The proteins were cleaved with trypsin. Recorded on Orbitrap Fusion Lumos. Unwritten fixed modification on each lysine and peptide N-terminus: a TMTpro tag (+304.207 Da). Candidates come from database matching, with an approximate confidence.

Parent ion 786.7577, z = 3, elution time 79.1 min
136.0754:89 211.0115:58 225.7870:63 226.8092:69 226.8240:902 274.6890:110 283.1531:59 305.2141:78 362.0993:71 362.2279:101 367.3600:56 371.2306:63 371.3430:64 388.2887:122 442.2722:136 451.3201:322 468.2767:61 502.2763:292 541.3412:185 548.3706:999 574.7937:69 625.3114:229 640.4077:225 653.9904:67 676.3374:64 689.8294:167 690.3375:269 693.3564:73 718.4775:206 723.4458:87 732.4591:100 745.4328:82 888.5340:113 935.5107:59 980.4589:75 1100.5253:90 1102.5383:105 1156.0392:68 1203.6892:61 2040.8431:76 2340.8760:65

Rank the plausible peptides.
HVVTFN[Deamidated]MDEYVGLPK, almost certain, 98%

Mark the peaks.
136.0754: imm Y, 274.6890: y2 2+, 305.2141: whole tag, 362.0993: int N[Deamidated]MD, 362.2279: b4-H2O 2+, 371.2306: b4 2+, 442.2722: b1, 451.3201: y1, 502.2763: b6 2+, 541.3412: b2, 548.3706: y2, 625.3114: b8 2+, 640.4077: b3, 689.8294: b9 2+, 690.3375: b9 2+ 13C, 718.4775: y4, 723.4458: b4-H2O, 888.5340: b5

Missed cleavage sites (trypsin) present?
It has none.

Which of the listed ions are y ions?
y1, y2 and y4.

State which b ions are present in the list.
b1, b2, b3, b4, b5, b6, b8 and b9.

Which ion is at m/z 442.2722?
m/z 442.2722 represents b1, namely the first residue (H), charge 1+.